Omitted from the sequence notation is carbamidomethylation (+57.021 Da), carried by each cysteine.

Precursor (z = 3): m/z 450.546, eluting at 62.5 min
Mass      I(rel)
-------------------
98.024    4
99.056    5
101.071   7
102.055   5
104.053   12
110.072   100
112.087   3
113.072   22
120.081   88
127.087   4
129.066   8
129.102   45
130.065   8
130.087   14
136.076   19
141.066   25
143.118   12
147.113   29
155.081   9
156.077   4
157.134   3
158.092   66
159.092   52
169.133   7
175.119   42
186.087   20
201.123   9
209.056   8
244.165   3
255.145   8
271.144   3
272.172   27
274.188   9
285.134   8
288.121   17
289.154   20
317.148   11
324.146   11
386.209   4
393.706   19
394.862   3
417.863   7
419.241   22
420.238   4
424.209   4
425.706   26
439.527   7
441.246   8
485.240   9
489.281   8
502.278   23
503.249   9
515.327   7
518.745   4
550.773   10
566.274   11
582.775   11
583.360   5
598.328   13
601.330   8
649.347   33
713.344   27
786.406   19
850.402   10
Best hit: NAGAWHFM(ox)FPR, very high
PTMs: oxidation on M8; Formula: C63H84N18O14S; Monoisotopic mass: 1348.6135 Da; Share of listed intensity explained: 63%; Source protein: oxoglutarate dehydrogenase (succinyl-transferring) (sucA, Q1CZK3); Position in protein: 899-909; Species: Myxococcus xanthus; Observed mass: 1348.616 Da; Order not shown by the fragments: N1-A2, G3-A4
Peak assignments:
175.119,y(1)
272.172,y(2)
419.241,y(3)
566.274,y(4)
713.344,y(5)
850.402,y(6)
425.706,y(6)++
518.745,y(7)++
582.775,y(9)++
186.087,b(2)
255.145,y(2)-NH3
502.278,y(4)-CH4SO
649.347,y(5)-CH4SO
786.406,y(6)-CH4SO
393.706,y(6)-CH4SO++
550.773,y(9)-CH4SO++
158.092,a(2)
101.071,internal AG-CO
129.066,internal AG
285.134,internal HF
324.146,internal WH
104.053,imm. M
110.072,imm. H
112.087,imm. R-NH3
120.081,imm. F
159.092,imm. W

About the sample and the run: Taxonomy: Myxococcus xanthus DK 1622. Sample details: strain: DK1622 derivative. The proteins were cleaved with trypsin. Spectrometer: Q Exactive.